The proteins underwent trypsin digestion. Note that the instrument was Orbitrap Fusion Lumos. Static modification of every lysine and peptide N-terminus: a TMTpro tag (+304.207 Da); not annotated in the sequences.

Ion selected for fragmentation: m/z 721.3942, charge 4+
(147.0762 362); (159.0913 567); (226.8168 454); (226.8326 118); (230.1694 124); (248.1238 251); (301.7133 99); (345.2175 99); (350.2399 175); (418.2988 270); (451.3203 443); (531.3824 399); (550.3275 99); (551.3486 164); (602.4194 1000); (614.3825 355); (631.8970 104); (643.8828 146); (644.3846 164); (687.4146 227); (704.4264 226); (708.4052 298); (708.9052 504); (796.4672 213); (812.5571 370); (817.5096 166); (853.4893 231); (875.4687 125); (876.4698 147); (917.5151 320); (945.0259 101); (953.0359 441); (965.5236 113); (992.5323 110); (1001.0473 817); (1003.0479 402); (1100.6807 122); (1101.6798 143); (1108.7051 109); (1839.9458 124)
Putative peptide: LIAPLPAQHQAFNQAWTTAVTATQ [firm]
PTMs: only the fixed ones
Molecular formula: C125[13C]7H205N33[15N]2O37
Calculated mass: 2881.5411 Da
Bond coverage: 12 of 23
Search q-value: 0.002
Measured neutral mass: 2881.548 Da
Peaks accounted for: y1 (147.0762), y2 (248.1238), b1 (418.2988), b2 (531.3824), b3 (602.4194), b5 (812.5571), b8 (1108.7051), b10(2+) (687.4146), b12(2+) (796.4672), b13(2+) (853.4893), b14(2+) (917.5151), b15(2+) (953.0359), b9-H2O(2+) (614.3825), immonium W (159.0913)